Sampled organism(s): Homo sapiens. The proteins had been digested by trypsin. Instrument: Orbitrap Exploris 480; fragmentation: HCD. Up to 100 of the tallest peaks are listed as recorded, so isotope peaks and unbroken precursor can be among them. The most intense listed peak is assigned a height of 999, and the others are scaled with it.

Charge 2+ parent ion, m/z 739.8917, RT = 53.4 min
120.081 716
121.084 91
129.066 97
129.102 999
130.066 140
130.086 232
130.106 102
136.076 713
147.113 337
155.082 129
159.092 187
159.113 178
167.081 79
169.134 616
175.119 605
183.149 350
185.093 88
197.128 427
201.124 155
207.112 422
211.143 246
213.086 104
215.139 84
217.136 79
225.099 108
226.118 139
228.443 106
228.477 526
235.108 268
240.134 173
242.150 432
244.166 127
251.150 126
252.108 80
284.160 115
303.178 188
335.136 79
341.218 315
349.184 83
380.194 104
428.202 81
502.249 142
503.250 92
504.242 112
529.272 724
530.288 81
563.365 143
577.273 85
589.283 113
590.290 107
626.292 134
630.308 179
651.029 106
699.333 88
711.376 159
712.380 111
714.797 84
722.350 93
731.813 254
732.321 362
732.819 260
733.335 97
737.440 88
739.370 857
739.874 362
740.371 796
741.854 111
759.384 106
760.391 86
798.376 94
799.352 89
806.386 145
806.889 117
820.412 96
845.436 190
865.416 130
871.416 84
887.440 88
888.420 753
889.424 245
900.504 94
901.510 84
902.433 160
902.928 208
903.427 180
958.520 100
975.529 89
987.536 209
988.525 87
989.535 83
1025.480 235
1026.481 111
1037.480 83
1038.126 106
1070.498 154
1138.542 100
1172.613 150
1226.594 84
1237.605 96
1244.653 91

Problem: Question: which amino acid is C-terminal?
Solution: R, arginine.

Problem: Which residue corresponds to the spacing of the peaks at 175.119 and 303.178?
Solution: The step is 128.059; glutamine (Q) has residue mass 128.059 and matches it.

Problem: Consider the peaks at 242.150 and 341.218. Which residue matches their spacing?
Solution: The gap amounts to 99.068; the matching residue is valine (V) at residue mass 99.068.

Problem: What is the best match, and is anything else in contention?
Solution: LQVLHPFDPEQR, probability 0.99

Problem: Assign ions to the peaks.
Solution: imm F 120.081, imm F iso1 121.084, y1 175.119, b2 242.150, y2 303.178, b3 341.218, y8-H2O^2 504.242, y4 529.272, y5-H2O 626.292, y7 888.420, y7 iso1 889.424, y8 1025.480, y8 iso1 1026.481

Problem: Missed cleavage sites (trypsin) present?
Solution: It has none.